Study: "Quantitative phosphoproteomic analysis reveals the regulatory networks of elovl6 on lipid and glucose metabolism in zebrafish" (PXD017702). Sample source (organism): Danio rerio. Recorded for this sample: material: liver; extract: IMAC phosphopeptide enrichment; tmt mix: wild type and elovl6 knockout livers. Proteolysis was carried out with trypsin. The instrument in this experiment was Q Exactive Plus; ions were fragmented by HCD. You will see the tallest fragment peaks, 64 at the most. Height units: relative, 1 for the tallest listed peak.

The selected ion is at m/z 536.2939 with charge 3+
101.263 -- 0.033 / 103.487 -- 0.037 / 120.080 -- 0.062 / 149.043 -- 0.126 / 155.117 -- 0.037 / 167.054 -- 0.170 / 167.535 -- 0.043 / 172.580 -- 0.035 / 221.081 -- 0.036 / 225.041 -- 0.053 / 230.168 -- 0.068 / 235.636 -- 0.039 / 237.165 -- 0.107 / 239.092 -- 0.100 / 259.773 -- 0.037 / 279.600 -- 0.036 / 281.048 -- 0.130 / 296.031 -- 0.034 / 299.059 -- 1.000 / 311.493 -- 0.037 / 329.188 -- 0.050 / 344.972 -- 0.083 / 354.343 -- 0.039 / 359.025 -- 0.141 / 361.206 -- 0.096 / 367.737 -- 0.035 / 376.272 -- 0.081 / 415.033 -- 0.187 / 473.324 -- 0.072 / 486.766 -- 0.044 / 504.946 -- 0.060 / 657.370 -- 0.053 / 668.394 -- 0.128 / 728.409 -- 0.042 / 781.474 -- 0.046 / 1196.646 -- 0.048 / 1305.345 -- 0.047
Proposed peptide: [TMT6plex]-MPPLLADS[Phospho]PK[TMT6plex], 99%
Mods: a TMT 6/10/11-plex tag on the N-terminus, phosphorylation on S8 and a TMT 6/10/11-plex tag on K10 | Bonds covered: 5 of 9 | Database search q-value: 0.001 | Organism: Danio rerio | Measured neutral mass: 1605.860 Da | Stretches of unproven order: P2-L4, A6-S8
Assignments: 230.168 [whole tag]; 237.165 [y2++]; 329.188 [y4-H3PO4++]; 361.206 [b1]; 376.272 [y1]; 473.324 [y2]; 657.370 [y4-H3PO4]; 668.394 [b4]; 728.409 [y5-H3PO4]; 781.474 [b5]